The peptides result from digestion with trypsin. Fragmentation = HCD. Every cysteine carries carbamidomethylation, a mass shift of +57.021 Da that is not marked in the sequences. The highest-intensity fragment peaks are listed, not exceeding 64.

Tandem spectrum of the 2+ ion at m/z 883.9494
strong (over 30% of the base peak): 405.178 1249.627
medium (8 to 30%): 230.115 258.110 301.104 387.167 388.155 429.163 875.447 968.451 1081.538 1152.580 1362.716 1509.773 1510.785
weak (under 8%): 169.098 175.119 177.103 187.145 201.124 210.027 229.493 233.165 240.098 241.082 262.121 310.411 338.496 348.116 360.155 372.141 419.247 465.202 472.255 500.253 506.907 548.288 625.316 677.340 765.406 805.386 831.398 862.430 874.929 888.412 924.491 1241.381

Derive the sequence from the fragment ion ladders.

The precursor ion (m/z 883.9494, charge 2+) has a neutral mass of 1765.884 Da.

y series read C-terminus first; origin at water plus a proton (19.018):
y1 175.119: +156.101 = R
y3 419.247: +244.128 = possibly F + P, or L/I + M
y4 548.288: +129.041 = E
y5 677.340: +129.052 = E
y6 805.386: +128.046 = Q
y7 968.451: +163.065 = Y
y8 1081.538: +113.087 = L/I
y9 1152.580: +71.042 = A
y10 1249.627: +97.047 = P
y11 1362.716: +113.089 = L/I
y12 1509.773: +147.057 = F
From the final y ion to the whole peptide (MH+): 257.12 = possibly A + W, or E + K, or E + Q

b series (read from the N-terminus; start 1.007, a proton):
b2 258.110: +257.103 = possibly A + W, or C(+57.02) + P, or E + Q
b3 405.178: +147.068 = F

Reading, N- to C-terminus: <gap 257.103>FLPALYQEE<gap 244.128>R (unresolved stretches are given as masses). Read L as L or I.

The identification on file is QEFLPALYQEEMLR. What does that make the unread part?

- QE: calculated 257.101, observed 257.103
- ML: calculated 244.125, observed 244.128
Total: 1765.871 Da calculated, 1765.884 Da from the precursor.

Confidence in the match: confident
Labelled peaks: 169.098 is internal PA, 175.119 is y1, 230.115 is a2, 240.098 is b2-H2O, 241.082 is b2-NH3, 258.110 is b2, 387.167 is b3-H2O, 388.155 is b3-NH3, 405.178 is b3, 419.247 is y3, 500.253 is b4-H2O, 548.288 is y4, 625.316 is y10++, 677.340 is y5, 805.386 is y6, 874.929 is precursor-H2O++, 968.451 is y7, 1081.538 is y8, 1152.580 is y9, 1249.627 is y10, 1362.716 is y11, 1509.773 is y12, 1510.785 is y12 isotope